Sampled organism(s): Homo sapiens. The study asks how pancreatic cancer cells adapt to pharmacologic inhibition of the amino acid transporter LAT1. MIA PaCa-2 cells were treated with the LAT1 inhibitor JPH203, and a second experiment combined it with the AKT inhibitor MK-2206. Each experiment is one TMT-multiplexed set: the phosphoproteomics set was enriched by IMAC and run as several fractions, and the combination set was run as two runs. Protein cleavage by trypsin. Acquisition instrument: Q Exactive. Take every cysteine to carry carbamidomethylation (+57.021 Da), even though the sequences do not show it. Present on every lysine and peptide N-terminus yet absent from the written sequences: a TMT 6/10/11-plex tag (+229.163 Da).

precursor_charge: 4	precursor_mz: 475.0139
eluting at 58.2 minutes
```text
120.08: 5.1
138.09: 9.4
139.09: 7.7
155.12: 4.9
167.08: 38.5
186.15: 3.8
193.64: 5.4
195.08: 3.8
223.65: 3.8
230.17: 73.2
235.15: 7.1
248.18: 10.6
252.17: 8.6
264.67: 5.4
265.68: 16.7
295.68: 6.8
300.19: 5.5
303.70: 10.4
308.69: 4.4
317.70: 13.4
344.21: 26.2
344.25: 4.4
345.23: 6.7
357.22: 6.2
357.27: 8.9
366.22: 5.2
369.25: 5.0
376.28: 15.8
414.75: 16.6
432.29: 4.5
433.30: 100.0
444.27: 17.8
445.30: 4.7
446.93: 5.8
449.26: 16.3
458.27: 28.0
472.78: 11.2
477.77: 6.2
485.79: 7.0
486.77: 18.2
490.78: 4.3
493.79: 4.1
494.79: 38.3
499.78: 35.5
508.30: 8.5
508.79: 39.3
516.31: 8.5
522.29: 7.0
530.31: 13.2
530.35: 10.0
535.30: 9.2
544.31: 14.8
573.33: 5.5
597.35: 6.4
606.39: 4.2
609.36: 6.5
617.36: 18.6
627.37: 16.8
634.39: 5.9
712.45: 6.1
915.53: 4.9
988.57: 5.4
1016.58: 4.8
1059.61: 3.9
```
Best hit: RFTPPSTALS[Phospho]PGK
Confidence in the match: 0.99
Lower-ranked matches: n/a
Calculated mass: 1896.0276 Da; Intensity explained: 57%; Cleavages seen: 10 of 12; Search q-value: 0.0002; Protein match: Runt-related transcription factor 1 (RUNX1, Q01196); Residues: 12-24; Observed mass: 1896.026 Da
Interpreted peaks:
mz,ion
120.08,immonium F
193.64,b(1)^2
230.17,whole tag
265.68,y(3)^2
300.19,y(4)-H3PO4^2
308.69,b(3)-H2O^2
317.70,b(3)^2
357.22,b(4)-H2O^2
366.22,b(4)^2
376.28,y(1)
414.75,b(5)^2
433.30,y(2)
449.26,b(6)-H2O^2
458.27,b(6)^2
499.78,b(7)-H2O^2
508.79,b(7)^2
516.31,b(2)-NH3
530.35,y(3)
535.30,b(8)-H2O^2
544.31,b(8)^2
606.39,a(3)
617.36,b(3)-NH3
634.39,b(3)
712.45,y(5)-H3PO4
915.53,b(6)
988.57,a(7)
1016.58,b(7)